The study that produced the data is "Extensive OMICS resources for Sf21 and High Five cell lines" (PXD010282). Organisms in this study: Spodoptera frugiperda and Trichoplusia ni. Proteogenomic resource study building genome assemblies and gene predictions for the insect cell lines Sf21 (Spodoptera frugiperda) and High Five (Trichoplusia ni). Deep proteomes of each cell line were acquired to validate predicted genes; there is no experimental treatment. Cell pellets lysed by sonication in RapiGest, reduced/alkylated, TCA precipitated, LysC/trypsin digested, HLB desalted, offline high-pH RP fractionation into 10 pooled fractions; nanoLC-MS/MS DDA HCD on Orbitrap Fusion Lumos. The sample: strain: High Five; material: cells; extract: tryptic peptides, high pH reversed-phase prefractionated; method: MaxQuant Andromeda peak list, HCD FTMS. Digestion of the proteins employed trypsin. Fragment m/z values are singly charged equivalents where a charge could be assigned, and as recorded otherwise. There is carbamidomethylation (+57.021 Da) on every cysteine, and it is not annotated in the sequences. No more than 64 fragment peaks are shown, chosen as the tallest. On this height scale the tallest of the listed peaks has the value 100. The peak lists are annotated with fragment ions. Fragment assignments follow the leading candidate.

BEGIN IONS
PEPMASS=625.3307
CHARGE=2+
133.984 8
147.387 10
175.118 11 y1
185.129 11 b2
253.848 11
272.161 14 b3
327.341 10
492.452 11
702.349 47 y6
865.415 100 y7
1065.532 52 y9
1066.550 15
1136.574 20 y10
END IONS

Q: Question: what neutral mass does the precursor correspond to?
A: Using (m/z − 1.00728) × 2, the mass is 1248.647 Da.

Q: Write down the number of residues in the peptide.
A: 11 residues in total.

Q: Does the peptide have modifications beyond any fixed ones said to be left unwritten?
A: No, none to report.

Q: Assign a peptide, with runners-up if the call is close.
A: {"IASLYEAQQAR": "99%"}

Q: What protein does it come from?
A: SFRICE_020139 (SFRICE_020139, A0A2H1WHV2, Spodoptera frugiperda), residues 68 to 78; the same sequence is also encoded elsewhere (other genes: 2).

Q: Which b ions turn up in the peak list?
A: b2 and b3.

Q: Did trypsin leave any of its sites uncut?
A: It has none.

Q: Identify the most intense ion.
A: For m/z 865.415, the assignment is y7: the last 7 residues (YEAQQAR), charge 1+.